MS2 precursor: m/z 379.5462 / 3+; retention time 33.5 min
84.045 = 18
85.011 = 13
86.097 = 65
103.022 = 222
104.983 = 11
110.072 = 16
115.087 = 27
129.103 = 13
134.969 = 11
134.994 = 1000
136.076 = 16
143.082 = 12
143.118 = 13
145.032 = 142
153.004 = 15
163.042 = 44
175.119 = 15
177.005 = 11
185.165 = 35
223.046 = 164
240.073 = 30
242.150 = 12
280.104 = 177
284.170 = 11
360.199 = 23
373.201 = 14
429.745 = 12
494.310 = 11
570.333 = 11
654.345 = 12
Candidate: AAGALVC(cam)PLHK
Estimated probability: 70%
Next best: other (confidence 30%)
Peak labels: 284.170 [y2], 494.310 [y4], 654.345 [y5], 143.082 [b2], 129.103 [y1-H2O], 115.087 [a2], 86.097 [immonium L/I], 110.072 [immonium H]

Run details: Sample species: Ectocarpus siliculosus. Sample details: strain: Ec32; material: histones from isolated nuclei; extract: acid-extracted histones, SDS-PAGE gel band, protease digest. The protein sample was treated with trypsin for digestion. Spectra were acquired by HCD fragmentation; the instrument was Q Exactive HF-X.